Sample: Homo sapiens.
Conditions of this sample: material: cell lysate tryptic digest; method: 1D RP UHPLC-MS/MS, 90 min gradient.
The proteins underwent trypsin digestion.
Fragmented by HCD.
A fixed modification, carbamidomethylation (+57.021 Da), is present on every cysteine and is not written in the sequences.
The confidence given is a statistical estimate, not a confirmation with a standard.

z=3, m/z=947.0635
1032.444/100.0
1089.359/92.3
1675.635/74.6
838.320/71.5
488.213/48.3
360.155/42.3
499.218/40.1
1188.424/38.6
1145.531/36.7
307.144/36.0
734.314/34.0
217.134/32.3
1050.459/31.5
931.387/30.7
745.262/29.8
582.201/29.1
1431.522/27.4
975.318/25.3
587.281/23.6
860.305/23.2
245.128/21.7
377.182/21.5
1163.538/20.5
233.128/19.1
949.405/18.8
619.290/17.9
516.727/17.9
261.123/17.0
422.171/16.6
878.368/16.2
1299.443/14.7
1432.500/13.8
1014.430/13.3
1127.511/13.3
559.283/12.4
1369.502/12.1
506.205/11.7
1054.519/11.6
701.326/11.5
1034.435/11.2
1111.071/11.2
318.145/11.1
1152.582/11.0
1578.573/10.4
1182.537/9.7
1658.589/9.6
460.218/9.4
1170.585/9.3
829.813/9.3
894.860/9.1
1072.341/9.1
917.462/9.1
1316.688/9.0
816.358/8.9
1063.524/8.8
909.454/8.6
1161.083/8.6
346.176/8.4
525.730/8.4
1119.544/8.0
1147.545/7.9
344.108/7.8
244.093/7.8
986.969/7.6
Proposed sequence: PFTCLDGSATIPFDQVNDDYCDCK selected as M+1
Probability: 90%
Alternatives: none close
Theoretical neutral mass: 2837.1619 Da
From protein: Glucosidase 2 subunit beta (PRKCSH, P14314)
Residues: 36-59
Taxon: Homo sapiens
Residues whose order the peaks leave open: P1-F2, G7-S8, D14-Q15, C23-K24
Fragment annotation: b10-H2O at 1032.444, y8 at 1089.359, y13 at 1675.635, y13++ at 838.320, internal-PFDQ at 488.213, internal-PFD at 360.155, y9 at 1188.424, b11-H2O at 1145.531, y2 at 307.144, b6 at 734.314, a2 at 217.134, b10 at 1050.459, b9-H2O at 931.387, y5 at 745.262, y4 at 582.201, y11 at 1431.522, y7 at 975.318, internal-PFDQV at 587.281, b2 at 245.128, b11 at 1163.538, b9 at 949.405, b5 at 619.290, y3 at 422.171, b8 at 878.368, y10-NH3 at 1299.443, b4 at 506.205, internal-PFDQVN at 701.326, y12 at 1578.573, y13-NH3 at 1658.589, y13-NH3++ at 829.813, y14++ at 894.860, y8-NH3 at 1072.341, b3 at 346.176, internal-DQ at 244.093